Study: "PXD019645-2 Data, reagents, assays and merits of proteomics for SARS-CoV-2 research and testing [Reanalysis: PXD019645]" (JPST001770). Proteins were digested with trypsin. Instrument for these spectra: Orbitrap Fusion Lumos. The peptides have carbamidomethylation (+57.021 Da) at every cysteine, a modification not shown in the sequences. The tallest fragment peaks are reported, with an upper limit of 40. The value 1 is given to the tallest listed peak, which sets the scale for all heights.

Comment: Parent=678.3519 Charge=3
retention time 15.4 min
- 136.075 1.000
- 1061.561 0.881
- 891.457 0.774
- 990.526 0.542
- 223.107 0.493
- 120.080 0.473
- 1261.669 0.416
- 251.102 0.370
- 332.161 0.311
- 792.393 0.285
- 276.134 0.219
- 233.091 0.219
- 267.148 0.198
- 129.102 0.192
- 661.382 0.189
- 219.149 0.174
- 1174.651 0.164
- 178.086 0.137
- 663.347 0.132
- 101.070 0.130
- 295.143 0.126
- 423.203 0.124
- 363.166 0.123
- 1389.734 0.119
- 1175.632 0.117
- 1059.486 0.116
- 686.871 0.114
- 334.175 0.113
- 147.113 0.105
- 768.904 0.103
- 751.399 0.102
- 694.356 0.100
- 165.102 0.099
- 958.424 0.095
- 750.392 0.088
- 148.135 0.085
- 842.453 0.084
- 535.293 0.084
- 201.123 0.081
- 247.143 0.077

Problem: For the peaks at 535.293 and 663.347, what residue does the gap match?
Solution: The match is glutamine (Q): gap 128.054, residue mass 128.059.

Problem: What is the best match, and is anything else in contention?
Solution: YSVFFQSLAVVEQEMKK
Conf.: 0.99
Other candidates: none close

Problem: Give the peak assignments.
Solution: 101.070 is immonium Q; 120.080 is immonium F; 129.102 is y1-18; 136.075 is immonium Y; 147.113 is y1; 201.123 is int. SL; 219.149 is int. VF-28; 223.107 is a2; 233.091 is b2-18; 247.143 is int. VF; 251.102 is b2; 267.148 is int. FF-28; 276.134 is int. FQ; 295.143 is int. FF; 332.161 is b3-18; 334.175 is int. SVF; 363.166 is int. FQS; 423.203 is int. FFQ; 535.293 is y4; 663.347 is y5; 768.904 is y13^2; 792.393 is y6; 891.457 is y7; 990.526 is y8; 1061.561 is y9; 1174.651 is y10; 1261.669 is y11; 1389.734 is y12

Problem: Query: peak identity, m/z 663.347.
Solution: The signal at m/z 663.347 is annotated y5: the last 5 residues (QEMKK), charge 1+.

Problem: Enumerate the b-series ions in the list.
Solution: b2.

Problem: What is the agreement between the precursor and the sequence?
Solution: The calculated m/z comes out at 678.3519, for an error of 0.0 ppm.

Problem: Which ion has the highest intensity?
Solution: At m/z 136.075 the ion is immonium Y, which denotes the immonium ion of tyrosine.